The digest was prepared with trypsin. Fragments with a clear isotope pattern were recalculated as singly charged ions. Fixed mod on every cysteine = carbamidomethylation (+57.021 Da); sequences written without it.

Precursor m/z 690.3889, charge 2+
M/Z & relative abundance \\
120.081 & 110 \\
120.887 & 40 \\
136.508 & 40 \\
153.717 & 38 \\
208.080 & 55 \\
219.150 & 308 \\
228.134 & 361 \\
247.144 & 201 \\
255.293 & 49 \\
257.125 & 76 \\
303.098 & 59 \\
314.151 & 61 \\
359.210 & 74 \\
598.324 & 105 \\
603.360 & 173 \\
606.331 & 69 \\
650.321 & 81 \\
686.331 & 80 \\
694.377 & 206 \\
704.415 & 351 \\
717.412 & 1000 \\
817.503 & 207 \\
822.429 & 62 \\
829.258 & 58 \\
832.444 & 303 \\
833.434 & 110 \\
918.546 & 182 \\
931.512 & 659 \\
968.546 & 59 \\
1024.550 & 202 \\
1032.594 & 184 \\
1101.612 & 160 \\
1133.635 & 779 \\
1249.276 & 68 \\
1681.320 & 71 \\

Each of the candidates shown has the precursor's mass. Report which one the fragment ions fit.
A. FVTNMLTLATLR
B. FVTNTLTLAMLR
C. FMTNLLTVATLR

B - FVTNTLTLAMLR.

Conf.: near certain
Marked peaks: F immonium 120.081, a2 219.150, b2 247.144, y5 603.360, y6 704.415, y7 817.503, y8 918.546, y9 1032.594, y10 1133.635